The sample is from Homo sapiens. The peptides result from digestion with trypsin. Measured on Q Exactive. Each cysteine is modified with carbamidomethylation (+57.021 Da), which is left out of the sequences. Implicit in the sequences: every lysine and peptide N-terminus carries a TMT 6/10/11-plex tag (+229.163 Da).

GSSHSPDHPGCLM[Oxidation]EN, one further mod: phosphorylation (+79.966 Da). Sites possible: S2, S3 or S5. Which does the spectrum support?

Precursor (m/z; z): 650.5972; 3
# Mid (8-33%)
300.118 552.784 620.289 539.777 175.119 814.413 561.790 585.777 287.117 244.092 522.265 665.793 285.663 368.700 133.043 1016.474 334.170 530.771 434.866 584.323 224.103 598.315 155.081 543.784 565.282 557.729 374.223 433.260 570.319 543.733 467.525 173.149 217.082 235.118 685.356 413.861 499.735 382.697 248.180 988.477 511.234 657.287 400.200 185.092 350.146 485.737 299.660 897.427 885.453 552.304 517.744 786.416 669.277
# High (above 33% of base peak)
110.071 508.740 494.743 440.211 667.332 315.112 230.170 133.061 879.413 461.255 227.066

Site = S5; peptide = GSSHS[Phospho]PDHPGCLM[Oxidation]EN. Modification at S5 explains b4++ at 299.660, b3 at 461.255 and b4 at 598.315; modification at S3 does not. Placement on S5 fits b2 at 374.223, b3 at 461.255 and b4 at 598.315; placement on S2 does not.

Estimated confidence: confident
Fragment assignments:
- 110.07: immonium H
- 133.04: immonium C(cam)
- 133.06: y1
- 155.08: internal PG
- 230.17: whole tag
- 235.12: internal HP
- 244.09: y2-H2O
- 299.66: b4++
- 315.11: internal PGC
- 334.17: b5-H3PO4++
- 350.15: internal PDH
- 374.22: b2
- 382.70: b6-H3PO4++
- 433.26: a3
- 440.21: b7-H3PO4++
- 461.26: b3
- 508.74: b8-H3PO4++
- 557.73: b8++
- 570.32: a4
- 585.78: b10-H3PO4++
- 598.32: b4
- 665.79: b11-H3PO4++
- 667.33: b5-H3PO4
- 879.41: b7-H3PO4
- 1016.47: b8-H3PO4